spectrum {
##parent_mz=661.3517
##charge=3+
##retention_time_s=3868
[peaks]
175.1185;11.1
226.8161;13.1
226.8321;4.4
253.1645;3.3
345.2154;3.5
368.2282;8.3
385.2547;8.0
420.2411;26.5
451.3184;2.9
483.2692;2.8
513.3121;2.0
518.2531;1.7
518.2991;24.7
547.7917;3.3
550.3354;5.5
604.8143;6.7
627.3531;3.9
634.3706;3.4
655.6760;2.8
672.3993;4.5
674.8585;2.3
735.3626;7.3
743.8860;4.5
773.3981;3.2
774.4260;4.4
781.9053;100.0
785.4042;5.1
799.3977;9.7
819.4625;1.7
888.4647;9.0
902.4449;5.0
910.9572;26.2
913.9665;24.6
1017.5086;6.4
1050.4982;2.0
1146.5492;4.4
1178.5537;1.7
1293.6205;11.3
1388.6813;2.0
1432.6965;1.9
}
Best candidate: (+304.21)-DLRFEENFNQPIR (confidence 99%)
Modified residues: a TMTpro tag on the N-terminus
Chemical formula: C82[13C]7H137N23[15N]2O26
Precursor error: -0.5 ppm
Intensity explained: 65%
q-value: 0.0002
Precursor neutral mass: 1981.033 Da
Order taken from the database: L2-R3, P11-I12
Matched peaks: y1 (175.12) | b3^2 (345.22) | y3-NH3 (368.23) | y3 (385.25) | b1 (420.24) | b5^2 (483.27) | y4 (513.31) | b6^2 (547.79) | b7^2 (604.81) | y5 (627.35) | p-NH3^3 (655.68) | b3-NH3 (672.40) | b9^2 (735.36) | y12-NH3^2 (773.40) | y6 (774.43) | y12^2 (781.91) | b10^2 (799.40) | b4-NH3 (819.46) | y7 (888.46) | y8 (1017.51) | y9 (1146.55) | y10 (1293.62) | y11-NH3 (1432.70)

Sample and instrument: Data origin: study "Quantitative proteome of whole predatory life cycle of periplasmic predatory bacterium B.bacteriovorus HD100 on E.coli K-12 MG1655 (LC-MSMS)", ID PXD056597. Source organism: Bdellovibrio bacteriovorus HD100. The proteins had been digested by trypsin. The instrument in this experiment was Orbitrap Fusion Lumos.